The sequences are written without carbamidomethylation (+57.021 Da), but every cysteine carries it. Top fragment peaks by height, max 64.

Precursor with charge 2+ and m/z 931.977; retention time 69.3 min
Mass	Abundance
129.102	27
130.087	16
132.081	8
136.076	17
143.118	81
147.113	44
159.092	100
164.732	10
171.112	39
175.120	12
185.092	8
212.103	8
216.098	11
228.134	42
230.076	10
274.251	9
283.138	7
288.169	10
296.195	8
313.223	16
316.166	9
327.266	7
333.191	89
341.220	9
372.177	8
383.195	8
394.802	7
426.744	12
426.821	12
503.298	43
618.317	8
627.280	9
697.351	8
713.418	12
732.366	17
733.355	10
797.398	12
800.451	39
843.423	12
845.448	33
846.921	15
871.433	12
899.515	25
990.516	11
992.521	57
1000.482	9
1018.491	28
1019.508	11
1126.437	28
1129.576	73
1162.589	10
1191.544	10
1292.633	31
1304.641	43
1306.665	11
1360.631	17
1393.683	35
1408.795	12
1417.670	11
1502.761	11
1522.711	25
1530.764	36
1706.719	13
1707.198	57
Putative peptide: GIGIETYHFLNDGLWK
How sure: 0.99
Also possible: n/a
Mods: none
Chemical formula: C88H127N21O24
Theoretical neutral mass: 1861.9363 Da
Share of listed intensity explained: 67%
Cleavages seen: 14 of 15
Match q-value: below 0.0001
From protein: Malignant T-cell-amplified sequence 1 homolog (MCTS1, Q9W445)
Observed mass: 1861.939 Da
Fragment matches:
  147.113 y1
  333.191 y2
  503.298 y4
  618.317 y5
  732.366 y6
  845.448 y7
  992.521 y8
  1129.576 y9
  1292.633 y10
  1393.683 y11
  697.351 y11(2+)
  1522.711 y12
  846.921 y14(2+)
  171.112 b2
  228.134 b3
  341.220 b4
  871.433 b8
  1018.491 b9
  1360.631 b12
  1417.670 b13
  1530.764 b14
  129.102 y1-H2O
  130.087 y1-NH3
  316.166 y2-NH3
  1000.482 b9-H2O
  143.118 a2
  313.223 a4
  1502.761 a14
  230.076 int. ND
  136.076 immonium Y
  159.092 immonium W

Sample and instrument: Sample species: Drosophila melanogaster. Sample conditions: material: flight muscle. The peptides result from digestion with trypsin. Tandem mass spectra were obtained on Q Exactive HF by means of HCD fragmentation.